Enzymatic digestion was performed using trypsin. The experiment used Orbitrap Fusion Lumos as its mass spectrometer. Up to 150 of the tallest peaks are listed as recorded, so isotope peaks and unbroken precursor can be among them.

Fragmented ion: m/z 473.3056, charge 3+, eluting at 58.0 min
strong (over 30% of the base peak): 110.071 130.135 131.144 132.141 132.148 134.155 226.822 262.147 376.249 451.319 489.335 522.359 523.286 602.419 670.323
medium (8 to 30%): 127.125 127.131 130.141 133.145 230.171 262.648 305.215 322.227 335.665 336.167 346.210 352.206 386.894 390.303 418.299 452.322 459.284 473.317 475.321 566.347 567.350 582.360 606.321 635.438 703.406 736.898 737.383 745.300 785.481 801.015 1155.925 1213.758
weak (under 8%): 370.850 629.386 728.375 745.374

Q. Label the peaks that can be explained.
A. 451.319: y1 +K[TMTpro], 566.347: y2 +D, 703.406: y3 +H, 352.206: y3²⁺, 418.299: b1 +[TMTpro]-I, 489.335: b2 +A, 602.419: b3 +I, 390.303: a1, 110.071: immonium H, 305.215: intact tag, 127.125: tag reporter, 127.131: tag reporter, 130.135: tag reporter, 130.141: tag reporter, 131.144: tag reporter, 132.141: tag reporter, 132.148: tag reporter, 133.145: tag reporter, 134.155: tag reporter, 452.322: y1 iso1, 567.350: y2 iso1

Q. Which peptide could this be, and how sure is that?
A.
1) [TMTpro]-IAIIHDK[TMTpro] - very high, 98%

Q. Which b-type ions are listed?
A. b1, b2 and b3.

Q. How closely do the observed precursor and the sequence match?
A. The computed m/z is 473.3056; the error is therefore 0.0 ppm.

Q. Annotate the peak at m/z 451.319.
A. You are looking at y1 at m/z 451.319, which corresponds to the last residue (K), charge 1+.